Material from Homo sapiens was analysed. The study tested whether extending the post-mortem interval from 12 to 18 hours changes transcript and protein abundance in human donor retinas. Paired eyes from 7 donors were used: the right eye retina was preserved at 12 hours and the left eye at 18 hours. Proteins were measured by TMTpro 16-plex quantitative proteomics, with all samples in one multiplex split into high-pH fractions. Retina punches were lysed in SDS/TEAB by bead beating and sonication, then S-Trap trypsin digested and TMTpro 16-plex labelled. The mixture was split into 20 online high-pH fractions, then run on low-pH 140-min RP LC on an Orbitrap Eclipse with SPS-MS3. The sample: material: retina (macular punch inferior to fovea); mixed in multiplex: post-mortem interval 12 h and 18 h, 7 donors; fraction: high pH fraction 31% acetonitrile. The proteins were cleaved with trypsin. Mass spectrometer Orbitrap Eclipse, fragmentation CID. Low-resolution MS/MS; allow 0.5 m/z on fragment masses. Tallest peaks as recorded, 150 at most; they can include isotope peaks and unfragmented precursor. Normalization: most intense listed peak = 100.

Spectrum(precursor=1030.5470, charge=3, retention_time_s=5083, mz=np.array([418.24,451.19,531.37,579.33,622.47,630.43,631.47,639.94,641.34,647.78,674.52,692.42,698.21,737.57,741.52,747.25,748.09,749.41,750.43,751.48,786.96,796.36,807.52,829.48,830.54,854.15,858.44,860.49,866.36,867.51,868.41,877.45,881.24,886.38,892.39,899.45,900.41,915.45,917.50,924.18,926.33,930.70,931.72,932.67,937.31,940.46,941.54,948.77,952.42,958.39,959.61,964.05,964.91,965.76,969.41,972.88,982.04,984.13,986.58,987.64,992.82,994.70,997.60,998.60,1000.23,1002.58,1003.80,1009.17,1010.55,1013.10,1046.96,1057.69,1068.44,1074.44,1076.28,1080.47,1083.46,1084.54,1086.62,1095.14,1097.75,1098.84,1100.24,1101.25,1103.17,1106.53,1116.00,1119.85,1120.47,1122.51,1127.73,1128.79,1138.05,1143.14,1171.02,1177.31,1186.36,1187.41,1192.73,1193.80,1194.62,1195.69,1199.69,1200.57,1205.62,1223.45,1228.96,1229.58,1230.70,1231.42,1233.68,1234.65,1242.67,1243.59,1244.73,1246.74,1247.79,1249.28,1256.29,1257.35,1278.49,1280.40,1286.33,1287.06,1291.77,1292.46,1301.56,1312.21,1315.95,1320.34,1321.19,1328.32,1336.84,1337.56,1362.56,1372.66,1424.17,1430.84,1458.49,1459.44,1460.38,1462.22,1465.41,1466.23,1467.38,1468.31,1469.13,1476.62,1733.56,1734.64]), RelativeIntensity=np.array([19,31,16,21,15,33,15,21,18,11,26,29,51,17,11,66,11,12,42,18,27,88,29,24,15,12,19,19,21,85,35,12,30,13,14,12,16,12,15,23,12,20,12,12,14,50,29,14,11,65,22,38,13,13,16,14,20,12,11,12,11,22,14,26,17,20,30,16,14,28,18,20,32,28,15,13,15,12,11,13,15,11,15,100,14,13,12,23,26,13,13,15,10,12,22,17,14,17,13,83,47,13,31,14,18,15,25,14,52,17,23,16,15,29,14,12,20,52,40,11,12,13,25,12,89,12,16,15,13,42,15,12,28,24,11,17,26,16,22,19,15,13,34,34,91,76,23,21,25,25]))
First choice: [TMTpro]-ILVSC[Carbamidomethyl]NNQQDLQEWVEHLQK[TMTpro] (secure, 99%)
PTMs: a TMTpro tag on the N-terminus, carbamidomethylation on C5 and a TMTpro tag on K20
Molecular formula: C123[13C]14H219N33[15N]4O41S
Theoretical neutral mass: 3088.6261 Da
Share of listed intensity explained: 18%
Cleavages seen: 13 of 19
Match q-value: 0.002
From protein: Rho guanine nucleotide exchange factor 7 (ARHGEF7, Q14155)
Precursor neutral mass: 3088.619 Da
Fragment assignments: y5+ at 958.39; y17++ at 1230.70; b19++ at 1320.34; b18++ at 1256.29; b3+ at 630.43; b17++ at 1199.69; y1+ at 451.19; y7+ at 1243.59; y10++ at 807.52; y3+ at 692.42; y19++ at 1336.84; y4+ at 829.48; b8+ at 1233.68; y2+ at 579.33; b10+ at 1476.62; y6+ or b15-H2O++ at 1057.69; b1+ at 418.24; y8+ at 1372.66; b2+ at 531.37; b8+ iso1 at 1234.65; y4+ iso1 at 830.54; b3+ iso1 at 631.47; y7+ iso1 at 1244.73; b5+ at 877.45